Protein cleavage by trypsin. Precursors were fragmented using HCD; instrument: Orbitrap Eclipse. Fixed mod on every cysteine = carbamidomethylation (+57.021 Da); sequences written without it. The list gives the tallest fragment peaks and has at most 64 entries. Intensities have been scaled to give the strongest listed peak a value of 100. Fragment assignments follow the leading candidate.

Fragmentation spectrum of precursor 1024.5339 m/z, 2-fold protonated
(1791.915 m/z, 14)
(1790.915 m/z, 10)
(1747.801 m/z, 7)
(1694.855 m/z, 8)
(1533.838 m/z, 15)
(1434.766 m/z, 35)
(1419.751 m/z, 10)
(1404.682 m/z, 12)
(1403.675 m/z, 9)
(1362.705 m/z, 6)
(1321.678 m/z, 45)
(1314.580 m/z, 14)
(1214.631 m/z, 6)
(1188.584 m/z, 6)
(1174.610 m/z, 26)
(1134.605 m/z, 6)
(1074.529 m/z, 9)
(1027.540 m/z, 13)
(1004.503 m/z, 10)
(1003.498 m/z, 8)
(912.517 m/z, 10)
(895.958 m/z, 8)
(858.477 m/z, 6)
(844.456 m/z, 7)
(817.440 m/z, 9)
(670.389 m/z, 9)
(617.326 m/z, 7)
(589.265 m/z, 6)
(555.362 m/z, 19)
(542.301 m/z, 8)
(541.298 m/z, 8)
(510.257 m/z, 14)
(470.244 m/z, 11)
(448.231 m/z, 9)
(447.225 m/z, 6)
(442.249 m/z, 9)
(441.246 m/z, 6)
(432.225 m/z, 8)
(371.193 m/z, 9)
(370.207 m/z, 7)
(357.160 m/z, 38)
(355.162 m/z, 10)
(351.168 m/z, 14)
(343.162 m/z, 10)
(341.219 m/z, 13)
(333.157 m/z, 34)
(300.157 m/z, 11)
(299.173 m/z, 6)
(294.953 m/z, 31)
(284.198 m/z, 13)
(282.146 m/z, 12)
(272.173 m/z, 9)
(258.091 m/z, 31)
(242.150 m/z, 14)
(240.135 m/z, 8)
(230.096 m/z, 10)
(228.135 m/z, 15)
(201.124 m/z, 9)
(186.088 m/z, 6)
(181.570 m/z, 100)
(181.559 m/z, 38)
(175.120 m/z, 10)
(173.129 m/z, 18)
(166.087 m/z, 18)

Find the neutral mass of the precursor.
First m/z − 1.00728, then × 2: 2047.053 Da.

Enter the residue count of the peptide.
Peptide length = 18 residues.

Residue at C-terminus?
Residue: arginine (R).

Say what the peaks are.
175.120 is y1 +R | 272.173 is y2 +P | 555.362 is y5 +ALV | 670.389 is y6 +D | 912.517 is y8 +EL | 1027.540 is y9 +D | 1174.610 is y10 +F | 1321.678 is y11 +F | 1434.766 is y12 +I | 1533.838 is y13 +V | 1790.915 is y15 +PC | 895.958 is y15^2+ | 240.135 is b3-H2O | 1003.498 is b9-H2O | 284.198 is internal ALV | 300.157 is internal LDA | 357.160 is internal VPC | 470.244 is internal PCVI | 1004.503 is b9-H2O M+1 | 1791.915 is y15 M+1

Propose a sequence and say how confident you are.
  ASVPCVIFFDELDALVPR, confident

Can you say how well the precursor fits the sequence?
Taking 1024.5297 as the calculated m/z, the error equals +4.1 ppm.

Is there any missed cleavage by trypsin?
Zero.

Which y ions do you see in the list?
y1, y2, y5, y6, y8, y9, y10, y11, y12, y13 and y15.